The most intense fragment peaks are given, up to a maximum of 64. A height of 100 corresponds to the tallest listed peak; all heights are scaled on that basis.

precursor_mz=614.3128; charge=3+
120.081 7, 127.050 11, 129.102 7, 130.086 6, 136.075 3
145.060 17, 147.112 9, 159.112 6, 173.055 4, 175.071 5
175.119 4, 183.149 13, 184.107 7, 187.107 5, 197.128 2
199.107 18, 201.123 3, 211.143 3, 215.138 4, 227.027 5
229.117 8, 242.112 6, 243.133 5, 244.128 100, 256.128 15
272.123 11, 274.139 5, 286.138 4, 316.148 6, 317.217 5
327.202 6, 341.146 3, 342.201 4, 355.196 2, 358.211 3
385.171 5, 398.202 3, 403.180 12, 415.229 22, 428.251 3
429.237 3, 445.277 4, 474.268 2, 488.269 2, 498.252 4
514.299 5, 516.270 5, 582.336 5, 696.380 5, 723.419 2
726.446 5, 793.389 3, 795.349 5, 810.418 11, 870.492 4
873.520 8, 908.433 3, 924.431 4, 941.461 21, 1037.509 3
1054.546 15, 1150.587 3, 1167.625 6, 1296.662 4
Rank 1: [Carbamidomethyl]-DVSSVELLMNNHQGIK
Probability: 0.85
Formula: C77H129N23O27S; Theoretical neutral mass: 1839.9149 Da; Share of listed intensity explained: 65%; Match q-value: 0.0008; Protein match: Spectrin beta chain, non-erythrocytic 1 (SPTBN1, Q01082); Protein positions: 1942-1957; Measured neutral mass: 1839.917 Da
Ions assigned:
120.081 7 <?>, 127.050 11 <?>, 129.102 7 <y1-H2O>, 130.086 6 <y1-NH3>, 136.075 3 <?>
145.060 17 <a1>, 147.112 9 <y1>, 159.112 6 <y3^2>, 173.055 4 <b1>, 175.071 5 <int. SS>
175.119 4 <?>, 183.149 13 <?>, 184.107 7 <?>, 187.107 5 <int. VS>, 197.128 2 <?>
199.107 18 <?>, 201.123 3 <int. VE-CO>, 211.143 3 <?>, 215.138 4 <int. EL-CO>, 227.027 5 <?>
229.117 8 <int. VE>, 242.112 6 <?>, 243.133 5 <int. EL>, 244.128 100 <a2>, 256.128 15 <int. VSS-H2O>
272.123 11 <b2>, 274.139 5 <int. VSS>, 286.138 4 <?>, 316.148 6 <int. SVE>, 317.217 5 <y3>
327.202 6 <?>, 341.146 3 <b3-H2O>, 342.201 4 <int. VEL>, 355.196 2 <?>, 358.211 3 <?>
385.171 5 <?>, 398.202 3 <?>, 403.180 12 <int. SSVE>, 415.229 22 <?>, 428.251 3 <y4-NH3>
429.237 3 <?>, 445.277 4 <y4>, 474.268 2 <?>, 488.269 2 <?>, 498.252 4 <?>
514.299 5 <?>, 516.270 5 <?>, 582.336 5 <y5>, 696.380 5 <y6>, 723.419 2 <?>
726.446 5 <?>, 793.389 3 <y7-NH3>, 795.349 5 <?>, 810.418 11 <y7>, 870.492 4 <?>
873.520 8 <?>, 908.433 3 <?>, 924.431 4 <y8-NH3>, 941.461 21 <y8>, 1037.509 3 <y9-NH3>
1054.546 15 <y9>, 1150.587 3 <y10-NH3>, 1167.625 6 <y10>, 1296.662 4 <y11>

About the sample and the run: Origin (species): Homo sapiens. Recorded for this sample: strain: HepG2-NTCP-K7; material: cell extract; time: 5 min; extract: streptavidin bead pull-down, urea elution. Protease: trypsin. Run on Orbitrap Exploris 480, fragmented with HCD.